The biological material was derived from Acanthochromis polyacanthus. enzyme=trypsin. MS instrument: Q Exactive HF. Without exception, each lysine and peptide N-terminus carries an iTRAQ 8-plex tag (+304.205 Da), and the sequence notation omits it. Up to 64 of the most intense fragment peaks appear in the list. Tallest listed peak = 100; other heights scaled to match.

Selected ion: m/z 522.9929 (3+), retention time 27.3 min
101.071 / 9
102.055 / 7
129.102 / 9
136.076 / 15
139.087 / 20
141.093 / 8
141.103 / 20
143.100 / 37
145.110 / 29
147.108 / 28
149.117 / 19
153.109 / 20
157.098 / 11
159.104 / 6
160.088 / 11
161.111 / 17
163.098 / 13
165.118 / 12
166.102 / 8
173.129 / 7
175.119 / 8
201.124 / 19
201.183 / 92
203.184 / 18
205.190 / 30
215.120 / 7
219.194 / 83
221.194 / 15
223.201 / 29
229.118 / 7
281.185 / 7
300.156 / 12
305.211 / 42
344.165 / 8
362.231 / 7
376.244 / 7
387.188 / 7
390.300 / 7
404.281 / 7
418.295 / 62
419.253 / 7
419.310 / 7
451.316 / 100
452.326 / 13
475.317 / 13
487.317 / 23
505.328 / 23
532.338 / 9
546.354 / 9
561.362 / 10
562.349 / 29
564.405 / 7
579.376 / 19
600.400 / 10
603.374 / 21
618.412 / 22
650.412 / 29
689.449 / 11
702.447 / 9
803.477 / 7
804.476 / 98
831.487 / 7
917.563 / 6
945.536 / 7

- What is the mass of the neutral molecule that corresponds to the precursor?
  Using (m/z − 1.00728) × 3, the mass is 1565.957 Da.

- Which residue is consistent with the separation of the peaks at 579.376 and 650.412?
  Here the gap is 71.036, a match for alanine (A) with its residue mass of 71.037.

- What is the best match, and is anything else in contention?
  ISLADIAQK (99%)

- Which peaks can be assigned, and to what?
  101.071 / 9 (Q immonium)
102.055 / 7 (?)
129.102 / 9 (?)
136.076 / 15 (?)
139.087 / 20 (?)
141.093 / 8 (?)
141.103 / 20 (?)
143.100 / 37 (?)
145.110 / 29 (?)
147.108 / 28 (?)
149.117 / 19 (?)
153.109 / 20 (?)
157.098 / 11 (?)
159.104 / 6 (?)
160.088 / 11 (?)
161.111 / 17 (?)
163.098 / 13 (?)
165.118 / 12 (?)
166.102 / 8 (?)
173.129 / 7 (?)
175.119 / 8 (?)
201.124 / 19 (?)
201.183 / 92 (?)
203.184 / 18 (?)
205.190 / 30 (?)
215.120 / 7 (?)
219.194 / 83 (?)
221.194 / 15 (?)
223.201 / 29 (?)
229.118 / 7 (?)
281.185 / 7 (?)
300.156 / 12 (int LAD)
305.211 / 42 (cleaved tag)
344.165 / 8 (?)
362.231 / 7 (?)
376.244 / 7 (?)
387.188 / 7 (int SLAD)
390.300 / 7 (a1+)
404.281 / 7 (?)
418.295 / 62 (b1+)
419.253 / 7 (?)
419.310 / 7 (?)
451.316 / 100 (y1+)
452.326 / 13 (?)
475.317 / 13 (?)
487.317 / 23 (b2-H2O+)
505.328 / 23 (b2+)
532.338 / 9 (?)
546.354 / 9 (?)
561.362 / 10 (y2-H2O+)
562.349 / 29 (y2-NH3+)
564.405 / 7 (?)
579.376 / 19 (y2+)
600.400 / 10 (b3-H2O+)
603.374 / 21 (?)
618.412 / 22 (b3+)
650.412 / 29 (y3+)
689.449 / 11 (b4+)
702.447 / 9 (?)
803.477 / 7 (?)
804.476 / 98 (b5+)
831.487 / 7 (?)
917.563 / 6 (b6+)
945.536 / 7 (?)

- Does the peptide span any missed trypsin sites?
  Missed cleavages: none.

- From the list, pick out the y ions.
  y1, y2 and y3.